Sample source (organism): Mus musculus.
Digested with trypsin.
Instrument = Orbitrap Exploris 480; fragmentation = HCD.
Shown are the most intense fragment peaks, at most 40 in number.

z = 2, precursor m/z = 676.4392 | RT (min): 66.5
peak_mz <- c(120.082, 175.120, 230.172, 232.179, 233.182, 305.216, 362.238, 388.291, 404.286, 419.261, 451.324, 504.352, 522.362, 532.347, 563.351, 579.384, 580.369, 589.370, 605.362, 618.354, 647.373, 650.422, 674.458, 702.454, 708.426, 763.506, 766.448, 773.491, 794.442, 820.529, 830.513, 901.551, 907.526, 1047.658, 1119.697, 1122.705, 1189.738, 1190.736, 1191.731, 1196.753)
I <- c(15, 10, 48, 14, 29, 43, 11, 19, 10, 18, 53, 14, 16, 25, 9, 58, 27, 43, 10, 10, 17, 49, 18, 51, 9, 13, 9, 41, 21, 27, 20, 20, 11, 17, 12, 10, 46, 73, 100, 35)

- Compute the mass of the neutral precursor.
  With 1.00728 as the proton mass, (m/z − 1.00728) × 2 = 1350.864 Da.

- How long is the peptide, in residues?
  Its length is 9 residues.

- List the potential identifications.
  (tmtpro)-GGLGLAGAK(tmtpro) (prob. 0.99)

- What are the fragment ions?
  - 305.22: cleaved tag
- 362.24: b1
- 419.26: b2
- 451.32: y1
- 504.35: a3
- 522.36: y2
- 532.35: b3
- 579.38: y3
- 589.37: b4
- 650.42: y4
- 674.46: a5
- 702.45: b5
- 763.51: y5
- 773.49: b6
- 820.53: y6
- 830.51: b7
- 901.55: b8

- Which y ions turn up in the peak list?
  y1, y2, y3, y4, y5 and y6.

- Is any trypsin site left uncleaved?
  No missed sites.

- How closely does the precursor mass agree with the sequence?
  Theory gives m/z 676.4313; the error is then +11.7 ppm.

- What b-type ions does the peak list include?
  b1, b2, b3, b4, b5, b6, b7 and b8.